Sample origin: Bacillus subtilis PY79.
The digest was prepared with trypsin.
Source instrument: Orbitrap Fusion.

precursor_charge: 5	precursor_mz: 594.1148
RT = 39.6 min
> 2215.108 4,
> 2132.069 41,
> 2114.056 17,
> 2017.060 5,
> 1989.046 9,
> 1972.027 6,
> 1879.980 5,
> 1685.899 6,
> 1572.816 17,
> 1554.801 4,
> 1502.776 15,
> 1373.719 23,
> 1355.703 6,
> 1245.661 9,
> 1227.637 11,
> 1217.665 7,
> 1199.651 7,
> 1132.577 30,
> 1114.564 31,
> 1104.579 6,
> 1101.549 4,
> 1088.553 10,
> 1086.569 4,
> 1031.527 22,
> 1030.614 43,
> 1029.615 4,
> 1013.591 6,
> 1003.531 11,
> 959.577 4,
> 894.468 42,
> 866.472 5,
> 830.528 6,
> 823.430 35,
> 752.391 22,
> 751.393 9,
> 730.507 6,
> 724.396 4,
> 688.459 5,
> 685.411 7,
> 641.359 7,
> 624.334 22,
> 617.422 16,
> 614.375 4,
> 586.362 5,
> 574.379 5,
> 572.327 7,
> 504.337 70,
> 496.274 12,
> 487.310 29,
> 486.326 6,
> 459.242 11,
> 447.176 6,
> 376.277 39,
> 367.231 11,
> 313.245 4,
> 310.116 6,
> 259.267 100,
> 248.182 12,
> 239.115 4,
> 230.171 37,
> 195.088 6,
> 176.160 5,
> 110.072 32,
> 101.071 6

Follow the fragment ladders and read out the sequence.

In neutral form, the 5+ precursor at m/z 594.1148 has a mass of 2965.538 Da.

Reading the y ions from the C-terminus, with water plus a proton (19.018) as the start:
y1 376.277: +357.259 = K(+229.16)
y2 504.337: +128.060 = Q
y3 617.422: +113.085 = L/I
y4 688.459: +71.037 = A
Step from the last y ion to MH+: 2278.09 = an open gap

The b series is read from the N-terminus and starts from a proton (1.007):
b1 367.231: +366.224 = H with the terminal +229.16
b2 496.274: +129.043 = E
b3 624.334: +128.060 = Q
b4 752.391: +128.057 = Q
b5 823.430: +71.039 = A
b6 894.468: +71.038 = A
b7 1031.527: +137.059 = H
b8 1132.577: +101.050 = T
b9 1245.661: +113.084 = L/I
b10 1373.719: +128.058 = Q
b12 1572.816: +199.097 = a gap that may be A + Q (this step gives no order)
b13 1685.899: +113.083 = L/I
b15 1879.980: +194.081 = a gap that may be G + H (this step gives no order)
b17 2132.069: +252.089 = a gap that may be D + H (this step gives no order)

From b 2132.069, y 688.459 and the neutral mass: 147.02 = M(+15.99)

The steps fix [TMT6plex]-HEQQAAHTLQ{199.097}L{194.081}{252.089}M[Oxidation]ALQK[TMT6plex], where a mass stands for residues that they leave open. Each L may be isoleucine.

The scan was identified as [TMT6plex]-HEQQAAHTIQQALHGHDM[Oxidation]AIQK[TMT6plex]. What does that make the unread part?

The gap of 199.097 is QA, calculated 199.096.
The gap of 194.081 is HG, calculated 194.080.
The gap of 252.089 is HD, calculated 252.086.
Whole peptide: calculated 2965.535 Da, measured 2965.538.

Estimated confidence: confident
Peak annotations:
immonium Q 101.071
immonium H 110.072
internal HG 195.088
whole tag 230.171
internal HT 239.115
internal GHD 310.116
b1 367.231
y1 376.277
internal HGHD 447.176
y2-H2O 486.326
y2-NH3 487.310
b2 496.274
y2 504.337
y3 617.422
b3 624.334
y4 688.459
y11-H2O++ 724.396
b11++ 751.393
b4 752.391
b5 823.430
a6 866.472
b6 894.468
a7 1003.531
b7 1031.527
a8 1104.579
b8-H2O 1114.564
b8 1132.577
a9 1217.665
b9 1245.661
b10-H2O 1355.703
b10 1373.719
b12-H2O 1554.801
b12 1572.816
b13 1685.899
b15 1879.980
b17-H2O 2114.056
b17 2132.069
b18-CH4SO 2215.108